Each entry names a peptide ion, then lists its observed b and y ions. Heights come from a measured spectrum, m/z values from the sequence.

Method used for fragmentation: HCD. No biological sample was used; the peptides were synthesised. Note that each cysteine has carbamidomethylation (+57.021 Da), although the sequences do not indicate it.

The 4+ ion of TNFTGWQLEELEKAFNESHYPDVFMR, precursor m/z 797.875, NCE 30
175.12	210	y1
216.10	999	b2
306.16	54	y2
363.17	180	b3
453.23	41	y3
464.21	150	b4
464.22	150	y7²⁺
532.75	81	y8²⁺
552.30	286	y4
576.27	97	y9²⁺
704.67	29	y17³⁺
764.38	873	y6
771.35	75	y12²⁺
785.38	104	y19³⁺
806.86	88	y13²⁺
828.06	41	y20³⁺
870.91	157	y14²⁺
890.09	96	y21³⁺
927.44	357	y7
935.43	104	y15²⁺
942.78	133	y23³⁺
991.80	77	y24³⁺
1056.50	90	y17²⁺
1121.02	187	y18²⁺
1151.53	48	y9
1177.56	289	y19²⁺

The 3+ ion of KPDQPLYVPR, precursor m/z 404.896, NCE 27
136.59	8	y2²⁺
175.12	63	y1
186.12	6	y3²⁺
226.15	19	b2
235.12	20	b4²⁺
267.66	11	y4²⁺
272.17	232	y2
283.65	50	b5²⁺
340.19	10	b6²⁺
341.18	14	b3
371.24	170	y3
372.72	30	y6²⁺
421.72	2	b7²⁺
469.24	701	b4
534.30	999	y4
566.29	105	b5
647.39	49	y5
679.38	100	b6
744.44	15	y6
842.44	46	b7

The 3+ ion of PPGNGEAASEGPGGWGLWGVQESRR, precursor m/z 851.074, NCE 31
175.12	617	y1
195.11	140	b2
209.63	235	y3²⁺
252.13	170	b3
366.18	215	b4
509.26	248	y8²⁺
552.24	300	b6
675.35	288	y5
694.32	253	b8
792.91	269	y14²⁺
821.42	999	y15²⁺
885.94	205	y16²⁺
910.39	355	b10
929.45	485	y17²⁺
964.97	418	y18²⁺
1000.49	817	y19²⁺
1150.54	335	y22²⁺
1179.05	460	y23²⁺
1227.58	409	y24²⁺

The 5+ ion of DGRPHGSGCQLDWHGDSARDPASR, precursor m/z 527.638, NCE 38
175.12	286	y1
282.14	121	b5²⁺
310.65	99	b6²⁺
329.16	136	b3
354.16	72	b7²⁺
382.68	100	b8²⁺
390.19	309	y11³⁺
426.21	44	b4
430.24	999	y4
452.21	109	y12³⁺
462.69	121	b9²⁺
516.25	672	y10²⁺
526.72	159	b10²⁺
545.27	78	y5
563.27	203	b5
583.26	51	b11²⁺
584.78	341	y11²⁺
620.29	61	b6
640.78	119	b12²⁺
677.82	136	y12²⁺
735.33	138	y13²⁺
791.87	42	y14²⁺
924.37	39	b9

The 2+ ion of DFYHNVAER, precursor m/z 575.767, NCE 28
175.12	166	y1
263.10	263	b2
304.16	43	y2
363.19	884	y6²⁺
375.20	179	y3
426.17	34	b3
444.72	807	y7²⁺
474.27	205	y4
518.25	360	y8²⁺
563.22	160	b4
588.31	999	y5
677.27	110	b5
725.37	877	y6
776.34	84	b6
847.37	42	b7
888.43	328	y7
976.42	54	b8
1035.50	4	y8

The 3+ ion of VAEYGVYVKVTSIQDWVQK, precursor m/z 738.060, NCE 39
147.11	307	y1
171.11	999	b2
275.17	289	y2
300.16	320	b3
374.24	209	y3
463.22	22	b4
520.24	85	b5
560.32	225	y4
619.31	37	b6
666.37	58	y11²⁺
675.35	152	y5
782.37	51	b7
803.40	160	y6
916.49	79	y7
1003.52	130	y8
1009.54	36	b9
1104.57	222	y9
1203.64	153	y10
1331.73	108	y11
1430.80	44	y12
1593.86	25	y13

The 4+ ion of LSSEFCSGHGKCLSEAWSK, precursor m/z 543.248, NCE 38
147.11	626	y1
201.12	591	b2
234.14	999	y2
420.22	488	y3
491.26	386	y4
583.29	125	y10²⁺
620.30	247	y5
651.82	370	y11²⁺
680.33	211	y12²⁺
707.34	452	y6
723.84	416	y13²⁺
803.86	580	y14²⁺
820.42	241	y7
877.39	500	y15²⁺
941.91	149	y16²⁺
980.45	204	y8
1165.57	217	y10

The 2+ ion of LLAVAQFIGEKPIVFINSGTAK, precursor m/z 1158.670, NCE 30
147.11	69	y1
218.15	97	y2
227.18	432	b2
298.21	902	b3
319.20	142	y3
376.22	169	y4
397.28	286	b4
463.25	315	y5
468.32	276	b5
577.29	496	y6
596.38	245	b6
690.38	231	y7
743.45	485	b7
787.45	63	y15²⁺
837.45	427	y8
856.53	136	b8
860.99	112	y16²⁺
913.55	97	b9
925.01	117	y17²⁺
936.51	248	y9
960.53	299	y18²⁺
1010.07	107	y19²⁺
1042.59	121	b10
1045.59	148	y20²⁺
1146.65	999	y11
1170.69	44	b11
1274.75	281	y12
1403.79	117	y13
1460.81	777	y14
1479.89	64	b14
1573.89	359	y15
1720.96	212	y16
1849.02	52	y17
1920.06	64	y18